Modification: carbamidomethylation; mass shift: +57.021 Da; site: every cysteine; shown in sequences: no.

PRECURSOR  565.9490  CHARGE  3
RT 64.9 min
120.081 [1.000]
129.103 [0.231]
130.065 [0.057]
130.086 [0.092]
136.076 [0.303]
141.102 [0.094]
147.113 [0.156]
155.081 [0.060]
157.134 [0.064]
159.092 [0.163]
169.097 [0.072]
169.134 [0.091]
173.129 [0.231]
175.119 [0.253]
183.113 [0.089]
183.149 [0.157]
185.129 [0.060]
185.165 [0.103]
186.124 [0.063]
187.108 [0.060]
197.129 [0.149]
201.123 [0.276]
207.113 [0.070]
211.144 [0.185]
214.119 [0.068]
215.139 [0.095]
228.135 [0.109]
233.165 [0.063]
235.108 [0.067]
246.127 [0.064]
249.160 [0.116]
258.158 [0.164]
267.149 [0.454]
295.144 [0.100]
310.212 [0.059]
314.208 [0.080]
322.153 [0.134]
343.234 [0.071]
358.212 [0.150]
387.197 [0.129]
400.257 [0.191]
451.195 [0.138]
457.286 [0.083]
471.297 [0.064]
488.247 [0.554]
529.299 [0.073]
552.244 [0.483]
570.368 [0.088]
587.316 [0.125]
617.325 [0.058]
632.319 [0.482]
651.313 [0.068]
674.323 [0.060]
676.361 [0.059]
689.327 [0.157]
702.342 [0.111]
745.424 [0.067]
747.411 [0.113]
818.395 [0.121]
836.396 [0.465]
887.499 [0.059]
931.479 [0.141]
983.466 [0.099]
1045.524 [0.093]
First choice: VPIFLGSTDDVTEM[+15.9949]R [confident]
PTMs: oxidation on M14
Precursor error: +3.9 ppm
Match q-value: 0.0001
Protein match: fructose-bisphosphatase (PANT1444_LOCUS13272, A0A7S0EVS8)
Protein positions: 210-224
Taxon: Phaeocystis antarctica
Observed mass: 1694.825 Da
Order not shown by the fragments: V1-P2, G6-D10
Peak annotations:
immonium F: 120.081
a2: 169.134
y1: 175.119
b2: 197.129
y2-64: 258.158
b3: 310.212
y2: 322.153
internal PIF: 358.212
y3-64: 387.197
y3: 451.195
b4: 457.286
internal PIFL: 471.297
y4-64: 488.247
y4: 552.244
b5: 570.368
y5-64: 587.316
y5: 651.313
y6-64: 702.342
b10: 1045.524

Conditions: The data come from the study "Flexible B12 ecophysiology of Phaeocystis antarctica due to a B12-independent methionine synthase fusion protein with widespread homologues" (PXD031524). Source species: Phaeocystis antarctica. Peptides were produced with trypsin as the protease. The mass spectrometer used for acquisition was Q Exactive.